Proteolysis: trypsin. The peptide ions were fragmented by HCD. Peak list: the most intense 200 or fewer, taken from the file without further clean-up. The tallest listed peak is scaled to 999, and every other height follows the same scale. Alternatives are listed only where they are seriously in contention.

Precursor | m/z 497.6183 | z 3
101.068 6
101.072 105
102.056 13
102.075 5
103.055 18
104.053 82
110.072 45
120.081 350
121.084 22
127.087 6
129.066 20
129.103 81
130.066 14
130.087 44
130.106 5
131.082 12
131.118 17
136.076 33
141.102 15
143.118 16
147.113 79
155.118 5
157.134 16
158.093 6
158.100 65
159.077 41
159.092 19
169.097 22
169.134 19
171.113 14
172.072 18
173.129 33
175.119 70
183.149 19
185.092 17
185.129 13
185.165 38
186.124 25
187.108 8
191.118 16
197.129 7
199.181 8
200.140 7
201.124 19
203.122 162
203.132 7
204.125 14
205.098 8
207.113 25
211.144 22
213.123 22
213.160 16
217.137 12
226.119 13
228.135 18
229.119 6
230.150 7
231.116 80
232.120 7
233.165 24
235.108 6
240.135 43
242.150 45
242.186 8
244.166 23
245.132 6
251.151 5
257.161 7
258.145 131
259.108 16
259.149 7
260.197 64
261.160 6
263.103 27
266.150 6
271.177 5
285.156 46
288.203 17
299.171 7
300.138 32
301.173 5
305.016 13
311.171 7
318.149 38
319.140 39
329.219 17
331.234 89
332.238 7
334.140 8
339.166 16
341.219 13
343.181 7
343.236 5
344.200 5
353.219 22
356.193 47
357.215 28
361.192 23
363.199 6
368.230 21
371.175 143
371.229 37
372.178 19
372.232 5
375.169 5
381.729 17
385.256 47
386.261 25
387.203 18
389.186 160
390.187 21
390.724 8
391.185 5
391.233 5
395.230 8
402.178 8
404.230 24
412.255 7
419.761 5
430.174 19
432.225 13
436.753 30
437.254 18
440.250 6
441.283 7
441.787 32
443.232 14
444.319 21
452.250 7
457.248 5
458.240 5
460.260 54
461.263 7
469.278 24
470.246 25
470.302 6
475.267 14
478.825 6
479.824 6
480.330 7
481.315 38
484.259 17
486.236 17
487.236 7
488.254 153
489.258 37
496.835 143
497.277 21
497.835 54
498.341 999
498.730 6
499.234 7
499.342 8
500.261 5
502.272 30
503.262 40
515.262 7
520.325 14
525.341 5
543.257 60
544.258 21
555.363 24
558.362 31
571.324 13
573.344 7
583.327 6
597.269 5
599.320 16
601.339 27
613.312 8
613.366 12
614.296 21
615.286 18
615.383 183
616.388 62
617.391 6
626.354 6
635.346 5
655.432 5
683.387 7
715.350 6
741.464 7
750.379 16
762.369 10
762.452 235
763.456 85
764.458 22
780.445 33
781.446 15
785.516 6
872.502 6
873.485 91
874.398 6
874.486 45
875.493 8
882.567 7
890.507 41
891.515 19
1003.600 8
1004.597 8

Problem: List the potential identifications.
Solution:
- MVSAVLQFGNIALK | very high

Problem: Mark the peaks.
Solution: 120.081 imm. F, 762.452 y7, 615.383 y6, 203.122 a2, 389.186 b4, 488.254 b5, 371.175 b4-H2O, 258.145 internal-VSA, 101.072 imm. Q, 873.485 y8-NH3, 331.234 y3, 763.456 y7 iso1, 104.053 imm. M, 129.103 y1-H2O, 231.116 b2, 147.113 y1, 260.197 y2, 616.388 y6 iso1, 460.260 a5, 356.193 internal-GNIA, 285.156 internal-GNI, 874.486 y8-NH3 iso1, 242.150 internal-LQ, 130.087 y1-NH3, 240.135 internal-VSA-H2O, 159.077 internal-SA, 890.507 y8, 319.140 internal-FGN, 318.149 b3, 185.165 internal-VL-CO, 371.229 internal-SAVL, 489.258 b5 iso1, 300.138 b3-H2O, 558.362 y5, 357.215 internal-VSAV, 601.339 b6, 470.246 b5-H2O, 361.192 a4, 169.097 internal-VS-H2O, 764.458 y7 iso2, 121.084 imm. F iso1, 444.319 y4, 390.187 b4 iso1, 372.178 b4-H2O iso1, 891.515 y8 iso1, 228.135 internal-NI, 172.072 internal-GN, 381.729 y7 2+, 213.160 internal-VL, 157.134 internal-IA-CO, 143.118 internal-AV-CO, 204.125 a2 iso1, 171.113 internal-AV, 432.225 internal-FGNI, 185.129 internal-IA, 341.219 internal-VLQ, 131.082 internal-SA-CO, 1003.600 y9, 1004.597 y9 iso1, 205.098 internal-FG, 187.108 internal-VS, 875.493 y8-NH3 iso2, 242.186 y2-H2O, 259.149 internal-VSA iso1, 461.263 a5 iso1, 200.140 internal-NI-CO, 332.238 y3 iso1, 412.255 internal-AVLQ, 299.171 internal-NIA, 232.120 b2 iso1, 573.344 a6, 583.327 b6-H2O, 617.391 y6 iso2, 372.232 internal-SAVL iso1, 130.106 y1-H2O iso1, 102.075 imm. Q iso1

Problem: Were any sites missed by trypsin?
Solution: No, none.

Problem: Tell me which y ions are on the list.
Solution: y1, y2, y3, y4, y5, y6, y7, y8 and y9.

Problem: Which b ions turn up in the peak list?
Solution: b2, b3, b4, b5 and b6.

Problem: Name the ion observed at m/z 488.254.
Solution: The peak at m/z 488.254 is assigned to b5, which represents the first 5 residues (MVSAV), charge 1+.